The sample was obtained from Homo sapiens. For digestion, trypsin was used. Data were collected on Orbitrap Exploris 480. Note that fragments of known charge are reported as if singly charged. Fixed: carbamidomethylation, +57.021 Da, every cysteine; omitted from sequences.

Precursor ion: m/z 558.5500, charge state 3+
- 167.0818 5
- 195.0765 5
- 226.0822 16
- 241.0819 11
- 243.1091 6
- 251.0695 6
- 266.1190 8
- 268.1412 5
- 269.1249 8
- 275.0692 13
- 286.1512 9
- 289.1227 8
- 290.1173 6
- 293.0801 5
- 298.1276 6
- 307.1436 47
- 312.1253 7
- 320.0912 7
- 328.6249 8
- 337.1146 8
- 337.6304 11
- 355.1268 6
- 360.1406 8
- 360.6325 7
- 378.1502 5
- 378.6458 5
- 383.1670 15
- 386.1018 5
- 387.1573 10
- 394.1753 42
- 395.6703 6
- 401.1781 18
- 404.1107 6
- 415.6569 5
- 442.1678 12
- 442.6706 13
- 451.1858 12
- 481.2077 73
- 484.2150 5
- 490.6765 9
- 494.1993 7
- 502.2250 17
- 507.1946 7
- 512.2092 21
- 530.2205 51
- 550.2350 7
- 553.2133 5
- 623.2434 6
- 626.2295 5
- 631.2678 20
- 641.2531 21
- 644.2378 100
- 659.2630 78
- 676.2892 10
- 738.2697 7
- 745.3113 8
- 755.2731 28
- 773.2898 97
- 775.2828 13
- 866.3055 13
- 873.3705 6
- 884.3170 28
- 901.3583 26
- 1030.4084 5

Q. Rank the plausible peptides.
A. ERDEENQEM(diox)SSCK
Reliability: fairly high, 90%
Other possibilities: none in contention

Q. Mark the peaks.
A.
y2 +CK 307.1436
y3 +S 394.1753
y4 +S 481.2077
y5 +M(diox) 644.2378
b2 +ER 286.1512
b3 +D 401.1781
b4 +E 530.2205
b5 +E 659.2630
b6^2+ +N 387.1573
b7 +Q 901.3583
b7^2+ 451.1858
b8 +E 1030.4084
y2-NH3 290.1173
y5-H2O 626.2295
y6-H2O 755.2731
y7-NH3 884.3170
y7-H2O^2+ 442.1678
b2-H2O 268.1412
b2-NH3 269.1249
b3-H2O 383.1670
b4-H2O 512.2092
b5-H2O 641.2531
b6-H2O^2+ 378.1502
b6-NH3^2+ 378.6458
b7-NH3^2+ 442.6706
b8-NH3^2+ 507.1946
a4 502.2250
a5 631.2678
a7 873.3705
internal-NQ 243.1091
internal-M(diox)S 251.0695
internal-EM(diox)-H2O 275.0692
internal-EM(diox) 293.0801